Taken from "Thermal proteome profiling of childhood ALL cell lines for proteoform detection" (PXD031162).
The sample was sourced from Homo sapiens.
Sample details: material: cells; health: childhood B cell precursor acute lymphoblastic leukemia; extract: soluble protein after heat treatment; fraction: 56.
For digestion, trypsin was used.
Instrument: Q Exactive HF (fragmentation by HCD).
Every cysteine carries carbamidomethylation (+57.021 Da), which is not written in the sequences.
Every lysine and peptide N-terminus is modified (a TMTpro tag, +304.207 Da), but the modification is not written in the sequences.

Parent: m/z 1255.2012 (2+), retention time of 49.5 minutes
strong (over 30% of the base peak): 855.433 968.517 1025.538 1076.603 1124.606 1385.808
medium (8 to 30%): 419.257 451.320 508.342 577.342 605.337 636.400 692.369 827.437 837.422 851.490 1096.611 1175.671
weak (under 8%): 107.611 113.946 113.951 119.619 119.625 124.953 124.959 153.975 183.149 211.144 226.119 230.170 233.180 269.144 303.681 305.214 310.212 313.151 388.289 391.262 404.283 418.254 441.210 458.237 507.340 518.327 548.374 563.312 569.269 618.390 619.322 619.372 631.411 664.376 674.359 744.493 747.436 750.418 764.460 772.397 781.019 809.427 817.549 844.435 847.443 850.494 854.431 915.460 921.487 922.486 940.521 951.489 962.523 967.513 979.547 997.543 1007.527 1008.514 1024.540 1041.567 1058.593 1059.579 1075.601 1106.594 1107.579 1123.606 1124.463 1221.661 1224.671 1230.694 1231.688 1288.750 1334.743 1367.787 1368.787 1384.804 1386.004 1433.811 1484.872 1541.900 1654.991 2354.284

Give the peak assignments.
- 451.320: y_1
- 508.342: y_2
- 636.400: y_3
- 764.460: y_4
- 851.490: y_5
- 979.547: y_6
- 1076.603: y_7
- 1175.671: y_8
- 1288.750: y_9
- 1385.808: y_10
- 1484.872: y_11
- 1541.900: y_12
- 1654.991: y_13
- 419.257: b_1
- 605.337: b_2
- 692.369: b_3
- 855.433: b_4
- 968.517: b_5
- 1025.538: b_6
- 1124.606: b_7
- 1221.661: b_8
- 1334.743: b_9
- 1433.811: b_10
- 618.390: y_3-H2O
- 619.372: y_3-NH3
- 747.436: y_4-NH3
- 962.523: y_6-NH3
- 1058.593: y_7-H2O
- 1059.579: y_7-NH3
- 1367.787: y_10-H2O
- 1368.787: y_10-NH3
- 674.359: b_3-H2O
- 837.422: b_4-H2O
- 951.489: b_5-NH3
- 1007.527: b_6-H2O
- 1008.514: b_6-NH3
- 1106.594: b_7-H2O
- 1107.579: b_7-NH3
- 391.262: a_1
- 577.342: a_2
- 664.376: a_3
- 827.437: a_4
- 940.521: a_5
- 997.543: a_6
- 1096.611: a_7
- 183.149: internal PI-CO
- 211.144: internal PI
- 226.119: internal PQ
- 310.212: internal VPI
- 313.151: internal PQS
- 441.210: internal PQSQ
- 569.269: internal PQSQQ
- 305.214: whole tag

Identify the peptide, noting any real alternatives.
NWSYLGVPIVPQSQQGK
Reliability: highly likely
Close rivals: -

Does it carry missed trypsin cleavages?
Missed cleavages: none.

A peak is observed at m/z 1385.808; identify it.
The signal at m/z 1385.808 corresponds to y_10, namely the last 10 residues (PIVPQSQQGK), charge 1+.